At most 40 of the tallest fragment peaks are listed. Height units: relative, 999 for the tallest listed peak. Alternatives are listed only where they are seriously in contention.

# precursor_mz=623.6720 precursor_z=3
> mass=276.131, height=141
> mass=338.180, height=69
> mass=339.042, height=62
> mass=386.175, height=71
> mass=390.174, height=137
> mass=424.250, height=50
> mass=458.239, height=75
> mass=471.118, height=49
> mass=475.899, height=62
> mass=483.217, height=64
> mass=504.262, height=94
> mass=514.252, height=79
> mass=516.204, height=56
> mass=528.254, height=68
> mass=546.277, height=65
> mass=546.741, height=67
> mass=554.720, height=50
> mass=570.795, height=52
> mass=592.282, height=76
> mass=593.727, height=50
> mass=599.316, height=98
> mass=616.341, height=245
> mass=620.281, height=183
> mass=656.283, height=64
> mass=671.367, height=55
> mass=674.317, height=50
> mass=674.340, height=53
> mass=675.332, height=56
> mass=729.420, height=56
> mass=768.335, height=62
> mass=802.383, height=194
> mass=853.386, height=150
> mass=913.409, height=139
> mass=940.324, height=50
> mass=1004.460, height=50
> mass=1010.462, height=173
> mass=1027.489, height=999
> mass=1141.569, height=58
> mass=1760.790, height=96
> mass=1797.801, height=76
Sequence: ILFQNIIPQQEHNFK [0.90]
Mods: none
Molecular formula: C87H133N23O23
Theoretical neutral mass: 1867.9945 Da
Mass error: -0.2 ppm
Share of listed intensity explained: 57%
Backbone bonds with an ion: 5 of 14
Measured neutral mass: 1867.994 Da
Order not shown by the fragments: I1-N5, P8-Q9, E11-K15
Explained peaks:
mz,ion
674.317,y5
802.383,y6
1027.489,y8
514.252,y8++
570.795,y9++
616.341,b5
729.420,b6
528.254,y4-NH3
913.409,y7-NH3
1010.462,y8-NH3
599.316,b5-NH3
276.131,internal-FQ
390.174,internal-FQN
483.217,internal-PQQE

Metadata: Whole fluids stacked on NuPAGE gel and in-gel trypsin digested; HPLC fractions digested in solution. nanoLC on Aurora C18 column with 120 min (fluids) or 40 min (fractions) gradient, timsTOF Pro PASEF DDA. Digestion enzyme: trypsin. The instrument used was timsTOF Pro.